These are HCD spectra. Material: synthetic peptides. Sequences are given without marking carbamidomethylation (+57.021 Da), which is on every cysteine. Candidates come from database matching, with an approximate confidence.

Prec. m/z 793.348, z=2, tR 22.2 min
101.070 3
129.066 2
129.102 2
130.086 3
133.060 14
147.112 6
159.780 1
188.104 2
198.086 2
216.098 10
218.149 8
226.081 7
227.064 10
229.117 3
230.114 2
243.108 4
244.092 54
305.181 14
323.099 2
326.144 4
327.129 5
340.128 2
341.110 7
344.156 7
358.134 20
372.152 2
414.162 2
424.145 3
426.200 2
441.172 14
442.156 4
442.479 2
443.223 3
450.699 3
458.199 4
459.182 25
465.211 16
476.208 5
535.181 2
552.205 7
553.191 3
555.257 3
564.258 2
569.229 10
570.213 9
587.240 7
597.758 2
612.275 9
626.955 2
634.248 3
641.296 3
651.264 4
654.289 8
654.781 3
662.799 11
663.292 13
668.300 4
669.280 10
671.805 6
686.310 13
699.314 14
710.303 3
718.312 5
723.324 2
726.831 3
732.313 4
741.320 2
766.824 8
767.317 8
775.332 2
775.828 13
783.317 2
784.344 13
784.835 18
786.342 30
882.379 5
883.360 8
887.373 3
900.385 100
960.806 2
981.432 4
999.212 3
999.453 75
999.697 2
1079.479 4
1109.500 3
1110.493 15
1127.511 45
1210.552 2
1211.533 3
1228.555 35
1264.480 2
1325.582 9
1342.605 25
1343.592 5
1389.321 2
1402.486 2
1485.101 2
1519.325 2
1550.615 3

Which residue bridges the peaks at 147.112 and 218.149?
Between the peaks lies a gap of 71.037, matching alanine (A), for which the residue mass is 71.037.

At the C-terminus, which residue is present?
Lysine (K).

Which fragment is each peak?
- y1, 147.112
- y2, 218.149
- y3, 305.181
- y4, 465.211
- y5, 612.275
- y6, 699.314
- y7, 786.342
- y8, 900.385
- y8^2, 450.699
- y9, 999.453
- y10, 1127.511
- y10^2, 564.258
- y11, 1228.555
- y12, 1342.605
- y12^2, 671.805
- b2, 244.092
- b3, 358.134
- b4, 459.182
- b5, 587.240
- b6, 686.310
- y1-18, 129.102
- y1-17, 130.086
- y8-18, 882.379
- y8-17, 883.360
- y10-18, 1109.500
- y10-17, 1110.493
- y10-18^2, 555.257
- y11-18, 1210.552
- y11-17, 1211.533
- y12-17, 1325.582
- y12-18^2, 662.799
- y12-17^2, 663.292
- y13-18^2, 726.831
- b2-18, 226.081
- b2-17, 227.064
- b3-18, 340.128
- b3-17, 341.110
- b4-18, 441.172
- b4-17, 442.156
- b5-18, 569.229
- b5-17, 570.213
- b6-18, 668.300
- b6-17, 669.280
- b7-17, 783.317
- b11-17, 1264.480
- a2, 216.098
- p-18^2, 784.344
- p-17^2, 784.835
- internal TQ, 230.114
- internal QN, 243.108
- internal QNT-18, 326.144
- internal QNT, 344.156
- internal NTQV, 443.223
- immonium Q, 101.070

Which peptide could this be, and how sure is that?
- DQNTQVNSSFCSAK (prob. 99%)